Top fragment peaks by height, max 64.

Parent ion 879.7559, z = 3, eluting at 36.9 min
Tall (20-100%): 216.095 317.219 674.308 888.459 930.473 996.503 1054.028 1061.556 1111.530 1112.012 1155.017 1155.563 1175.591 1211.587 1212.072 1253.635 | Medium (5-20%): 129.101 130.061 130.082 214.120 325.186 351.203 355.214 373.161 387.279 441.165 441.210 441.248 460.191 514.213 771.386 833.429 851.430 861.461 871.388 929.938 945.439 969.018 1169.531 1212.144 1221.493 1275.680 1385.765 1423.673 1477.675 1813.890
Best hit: SQLSDFTGDSHFQWIIDDVELGK, 90%
Mods: none
Precursor error: +2.4 ppm
Share of listed intensity explained: 33%
Backbone bonds with an ion: 7 of 22
Precursor neutral mass: 2636.246 Da
Order not fixed by the main ion series: S1-Q2, F6-T7, G8-I15, I16-E20, L21-K23
Interpreted peaks: 129.101 y1-H2O, 216.095 b2, 317.219 y3, 514.213 b5-NH3, 888.459 y8, 929.938 y16++, 1054.028 y18++, 1111.530 y19++, 1155.017 y20++, 1211.587 y21++

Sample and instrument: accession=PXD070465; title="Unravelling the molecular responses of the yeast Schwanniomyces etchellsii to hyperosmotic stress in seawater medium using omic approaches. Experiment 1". Digestion protease: trypsin. Instrument for these spectra: TripleTOF 6600+.